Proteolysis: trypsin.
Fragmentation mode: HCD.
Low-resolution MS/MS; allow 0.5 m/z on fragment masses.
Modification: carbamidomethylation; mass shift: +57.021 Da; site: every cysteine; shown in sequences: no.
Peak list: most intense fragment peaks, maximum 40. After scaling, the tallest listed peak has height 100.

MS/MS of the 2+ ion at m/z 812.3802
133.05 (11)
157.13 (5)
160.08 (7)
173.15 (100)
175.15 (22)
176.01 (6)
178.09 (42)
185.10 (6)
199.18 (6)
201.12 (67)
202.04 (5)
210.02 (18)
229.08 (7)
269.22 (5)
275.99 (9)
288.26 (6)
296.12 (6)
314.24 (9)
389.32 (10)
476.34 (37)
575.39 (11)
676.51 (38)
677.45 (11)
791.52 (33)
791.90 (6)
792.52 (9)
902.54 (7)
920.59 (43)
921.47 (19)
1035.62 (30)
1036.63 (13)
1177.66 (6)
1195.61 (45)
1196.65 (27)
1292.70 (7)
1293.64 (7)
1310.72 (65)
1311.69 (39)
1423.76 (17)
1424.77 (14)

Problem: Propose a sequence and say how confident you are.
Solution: SLLDCDEDTVSTIR
Certainty: secure, 99%

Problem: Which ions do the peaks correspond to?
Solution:
y1-H2O: 157.13
a2: 173.15
y1: 175.15
b2: 201.12
y2: 288.26
b3: 314.24
y3: 389.32
y4: 476.34
y5: 575.39
y6: 676.51
y6 isotope: 677.45
y7: 791.52
y8-H2O: 902.54
y8: 920.59
y8 isotope: 921.47
y9: 1035.62
y9 isotope: 1036.63
y10-H2O: 1177.66
y10: 1195.61
y10 isotope: 1196.65
y11-H2O: 1292.70
y11: 1310.72
y11 isotope: 1311.69
y12: 1423.76
y12 isotope: 1424.77

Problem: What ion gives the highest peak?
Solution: The peak at m/z 173.15 is the ion a2, which here means the first 2 residues (SL), charge 1+, minus CO.

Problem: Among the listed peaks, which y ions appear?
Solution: y1, y2, y3, y4, y5, y6, y7, y8, y9, y10, y11 and y12.

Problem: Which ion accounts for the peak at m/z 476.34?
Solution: The identity of the m/z 476.34 peak is y4: the last 4 residues (STIR), charge 1+.

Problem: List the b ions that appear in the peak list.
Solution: b2 and b3.